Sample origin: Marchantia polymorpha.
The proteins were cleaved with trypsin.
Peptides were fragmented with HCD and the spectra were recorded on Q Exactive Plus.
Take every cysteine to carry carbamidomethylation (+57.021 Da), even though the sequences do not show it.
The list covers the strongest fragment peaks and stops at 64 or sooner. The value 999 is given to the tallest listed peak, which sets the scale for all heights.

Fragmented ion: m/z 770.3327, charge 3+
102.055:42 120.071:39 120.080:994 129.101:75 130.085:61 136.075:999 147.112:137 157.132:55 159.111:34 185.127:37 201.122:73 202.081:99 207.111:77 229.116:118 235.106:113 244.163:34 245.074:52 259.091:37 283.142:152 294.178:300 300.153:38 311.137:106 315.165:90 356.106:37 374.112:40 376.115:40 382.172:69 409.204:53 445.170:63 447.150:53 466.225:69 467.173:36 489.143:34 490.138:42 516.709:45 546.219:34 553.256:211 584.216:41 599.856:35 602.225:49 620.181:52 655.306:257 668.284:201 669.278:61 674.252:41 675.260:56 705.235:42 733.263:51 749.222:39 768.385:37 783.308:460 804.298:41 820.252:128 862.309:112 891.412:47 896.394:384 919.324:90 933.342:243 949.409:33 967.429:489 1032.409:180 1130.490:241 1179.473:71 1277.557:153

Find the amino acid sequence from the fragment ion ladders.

For the precursor at m/z 770.3327 in charge state 3+, the neutral mass is 2307.976 Da.

The y series is read from the C-terminus and starts from water plus a proton (19.018):
y1 147.112: +128.094 = K
y2 294.178: +147.066 = F
y3 409.204: +115.026 = D
y4 466.225: +57.021 = G
y5 553.256: +87.031 = S
y6 668.284: +115.028 = D
y7 783.308: +115.024 = D
y8 896.394: +113.086 = L/I
y9 967.429: +71.035 = A
y10 1130.490: +163.061 = Y
y11 1277.557: +147.067 = F
Whole peptide (MH+) minus the last y ion: 1031.43 = a stretch of undetermined residues

b ions in order from the N-terminus, measured from a proton (1.007):
b2 229.116: +228.109 = a mass that would fit D + L/I, or E + V, or M + P
b? 602.225: +373.109 = a stretch of undetermined residues
b? 733.263: +131.038 = M
b? 862.309: +129.046 = E
b? 933.342: +71.033 = A
b? 1032.409: +99.067 = V
b? 1179.473: +147.064 = F

Putting the steps together: [228.109 Da][373.109 Da]MEAVFYALDDSGDFK. This is not a full sequence. Read L as L or I.

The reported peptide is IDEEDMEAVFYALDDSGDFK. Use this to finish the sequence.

228.109 = ID (calculated 228.111)
373.109 = EED (calculated 373.112)
The whole peptide comes to 2307.973 Da, against 2307.976 measured.

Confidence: 0.99
Matched peaks:
y1	147.112
y2	294.178
y3	409.204
y4	466.225
y5	553.256
y6	668.284
y7	783.308
y8	896.394
y9	967.429
y10	1130.490
y11	1277.557
b2	229.116
b5	602.225
b6	733.263
b7	862.309
b8	933.342
b9	1032.409
b10	1179.473
y1-H2O	129.101
y1-NH3	130.085
y9-H2O	949.409
b5-H2O	584.216
a2	201.122
internal AL-CO	157.132
internal AL	185.127
internal YA-CO	207.111
internal YA	235.106
internal DE	245.074
internal EE	259.091
internal FY-CO	283.142
internal EAV	300.153
internal FY	311.137
internal EDM	376.115
internal FYA	382.172
internal DMEA	447.150
internal DEED	489.143
imm E	102.055
imm F	120.080
imm Y	136.075